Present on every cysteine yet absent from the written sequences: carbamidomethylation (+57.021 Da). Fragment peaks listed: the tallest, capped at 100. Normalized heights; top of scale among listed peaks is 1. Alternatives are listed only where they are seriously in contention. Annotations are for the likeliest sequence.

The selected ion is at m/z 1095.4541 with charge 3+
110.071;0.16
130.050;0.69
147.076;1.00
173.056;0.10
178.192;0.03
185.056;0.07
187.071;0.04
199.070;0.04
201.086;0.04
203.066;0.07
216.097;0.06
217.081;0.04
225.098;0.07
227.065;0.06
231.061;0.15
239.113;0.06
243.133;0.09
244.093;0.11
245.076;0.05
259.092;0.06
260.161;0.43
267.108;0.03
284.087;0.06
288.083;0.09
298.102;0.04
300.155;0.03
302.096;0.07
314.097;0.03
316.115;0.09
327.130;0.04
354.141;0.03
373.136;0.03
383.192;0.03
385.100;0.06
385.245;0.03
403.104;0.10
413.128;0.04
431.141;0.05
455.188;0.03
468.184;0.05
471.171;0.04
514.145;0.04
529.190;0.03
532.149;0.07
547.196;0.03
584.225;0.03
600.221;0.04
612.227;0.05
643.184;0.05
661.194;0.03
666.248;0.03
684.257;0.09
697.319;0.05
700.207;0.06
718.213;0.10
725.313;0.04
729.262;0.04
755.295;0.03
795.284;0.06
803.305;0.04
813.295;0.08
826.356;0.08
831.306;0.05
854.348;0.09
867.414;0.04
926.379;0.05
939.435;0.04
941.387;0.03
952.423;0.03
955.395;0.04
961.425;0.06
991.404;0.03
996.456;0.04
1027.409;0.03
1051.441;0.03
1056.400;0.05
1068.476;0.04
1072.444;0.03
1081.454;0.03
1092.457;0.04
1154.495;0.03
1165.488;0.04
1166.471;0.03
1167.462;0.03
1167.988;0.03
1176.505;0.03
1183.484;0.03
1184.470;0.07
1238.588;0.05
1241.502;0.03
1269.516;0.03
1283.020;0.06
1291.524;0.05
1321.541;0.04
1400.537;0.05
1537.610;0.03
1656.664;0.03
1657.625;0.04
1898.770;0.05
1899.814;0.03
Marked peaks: {"y1+": 147.076, "y2+": 260.161, "b2+": 231.061, "b3+": 288.083, "b4+": 403.104, "b5+": 532.149, "b6+": 661.194, "b7+": 718.213, "b8+": 831.306, "b12+": 1269.516, "b15+": 1656.664, "b17+": 1898.770, "b21++": 1183.484, "b23++": 1291.524, "y1-NH3+": 130.050, "y2-NH3+": 243.133, "b4-H2O+": 385.100, "b5-H2O+": 514.145, "b6-H2O+": 643.184, "b7-H2O+": 700.207, "b8-H2O+": 813.295, "b9-H2O+": 926.379, "b10-H2O+": 1027.409, "b14-H2O++": 755.295, "b23-NH3++": 1283.020, "a2+": 203.066, "a8+": 803.305, "internal DG": 173.056, "internal EG": 187.071, "internal SE-H2O": 199.070, "internal AE": 201.086, "internal SQ": 216.097, "internal SE": 217.081, "internal HS": 225.098, "internal DE-H2O": 227.065, "internal TH": 239.113, "internal QD": 244.093, "internal DE": 245.076, "internal EE": 259.092, "internal EH": 267.108, "internal GDE-H2O": 284.087, "internal EEG-H2O": 298.102, "internal EGL": 300.155, "internal GDE": 302.096, "internal EEG": 316.115, "internal HSE": 354.141, "internal AEDG": 373.136, "internal GLLT": 385.245, "internal GDEE": 431.141, "internal THSE": 455.188, "internal HSQD": 468.184, "H immonium": 110.071}
Suggested sequence: DDGDEEGLLTHSEEELEHSQDTDAEDGALQ
Posterior probability: 0.90
Alternatives: none close
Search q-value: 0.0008 | From protein: RNA-binding protein Raly (Raly, Q64012) | Location: 283-312 | Stretches of unproven order: L9-S12, L16-E17, H18-D21, T22-D23, A24-A28

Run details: This sample is of Mus musculus origin. Experimental condition: strain: C57BL/6; material: primary cortical neurons (embryonic, 7 days in vitro); medium: neurobasal medium with B27; extract: N-terminal peptide enrichment (TAILS); fraction: fraction 1. The digestion used trypsin. The fragmentation method was HCD, and the measurements were made on LTQ Orbitrap.